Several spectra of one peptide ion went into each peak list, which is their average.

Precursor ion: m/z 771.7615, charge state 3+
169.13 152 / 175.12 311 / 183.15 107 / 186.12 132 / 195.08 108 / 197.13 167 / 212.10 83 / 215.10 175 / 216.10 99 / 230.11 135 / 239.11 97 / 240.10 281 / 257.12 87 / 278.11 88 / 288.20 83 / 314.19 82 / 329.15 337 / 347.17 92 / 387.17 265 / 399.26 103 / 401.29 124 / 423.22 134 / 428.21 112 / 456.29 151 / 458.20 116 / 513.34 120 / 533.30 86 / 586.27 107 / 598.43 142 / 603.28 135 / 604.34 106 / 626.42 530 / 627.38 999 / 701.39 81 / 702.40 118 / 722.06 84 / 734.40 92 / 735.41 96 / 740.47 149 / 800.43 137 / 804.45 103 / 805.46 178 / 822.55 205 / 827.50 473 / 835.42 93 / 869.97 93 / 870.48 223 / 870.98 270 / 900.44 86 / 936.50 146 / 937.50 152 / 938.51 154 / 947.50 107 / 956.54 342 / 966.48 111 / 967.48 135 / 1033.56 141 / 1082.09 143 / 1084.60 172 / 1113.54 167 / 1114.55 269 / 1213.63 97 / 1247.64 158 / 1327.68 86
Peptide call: KVSVVIPVYN(deam)EQESLPELIR (99%)
Formula: C105H173N25O33
Calculated mass: 2312.2628 Da
Backbone bonds with an ion: 12 of 19
Organism: Escherichia coli
Assignments: 175.12 -> y1; 288.20 -> y2; 401.29 -> y3; 627.38 -> y5; 314.19 -> y5++; 740.47 -> y6; 827.50 -> y7; 956.54 -> y8; 1084.60 -> y9; 1213.63 -> y10; 513.34 -> b5; 626.42 -> b6; 822.55 -> b8; 598.43 -> a6; 399.26 -> SVVI internal

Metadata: The biological material was derived from Escherichia coli. Acquired with HCD fragmentation.